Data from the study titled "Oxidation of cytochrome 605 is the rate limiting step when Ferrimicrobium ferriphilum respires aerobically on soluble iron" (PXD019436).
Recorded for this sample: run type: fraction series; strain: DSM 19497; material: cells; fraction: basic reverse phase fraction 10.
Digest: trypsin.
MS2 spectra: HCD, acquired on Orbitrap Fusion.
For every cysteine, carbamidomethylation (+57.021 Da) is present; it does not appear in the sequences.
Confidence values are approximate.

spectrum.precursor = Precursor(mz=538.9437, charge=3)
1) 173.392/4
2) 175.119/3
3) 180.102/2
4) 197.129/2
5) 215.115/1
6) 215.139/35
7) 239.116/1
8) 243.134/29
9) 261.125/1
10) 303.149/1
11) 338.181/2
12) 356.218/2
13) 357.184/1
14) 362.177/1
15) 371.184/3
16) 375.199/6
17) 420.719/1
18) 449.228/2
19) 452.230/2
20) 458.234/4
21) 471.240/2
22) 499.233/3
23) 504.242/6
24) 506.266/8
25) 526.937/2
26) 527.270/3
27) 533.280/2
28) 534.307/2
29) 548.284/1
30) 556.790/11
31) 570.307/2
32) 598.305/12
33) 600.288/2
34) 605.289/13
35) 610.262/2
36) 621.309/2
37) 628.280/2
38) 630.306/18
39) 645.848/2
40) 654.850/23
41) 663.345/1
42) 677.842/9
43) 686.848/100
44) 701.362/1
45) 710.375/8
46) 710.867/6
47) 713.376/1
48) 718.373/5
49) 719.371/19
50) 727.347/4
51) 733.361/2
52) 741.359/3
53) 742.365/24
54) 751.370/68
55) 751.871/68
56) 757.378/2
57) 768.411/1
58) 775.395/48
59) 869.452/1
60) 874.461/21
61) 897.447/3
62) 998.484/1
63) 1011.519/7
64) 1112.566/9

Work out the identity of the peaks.
y1 175.119
a2 215.139
internal TH 239.116
b2 243.134
internal LM[Oxidation] 261.125
y5^2 303.149
internal THV 338.181
b3 356.218
y3-H2O 357.184
b6-H2O^2 362.177
b6^2 371.184
y3 375.199
b7^2 420.719
b8^2 449.228
y12^3 458.234
internal LM[Oxidation]TH 499.233
y4 504.242
y9^2 506.266
y10^2 556.790
y11-CH4SO^2 598.305
y5 605.289
y11^2 630.306
y12-CH4SO^2 654.850
y12-H2O^2 677.842
y12^2 686.848
y6 718.373
y13-CH4SO^2 719.371
b6 741.359
y13-H2O^2 742.365
y13^2 751.370
y13^2 M+1 751.871
y7-H2O 757.378
y7 775.395
a8 869.452
y8 874.461
b8 897.447
y9 1011.519
y10 1112.566

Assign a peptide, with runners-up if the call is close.
1. IELM[Oxidation]THVGLTEAER (confidence 99%)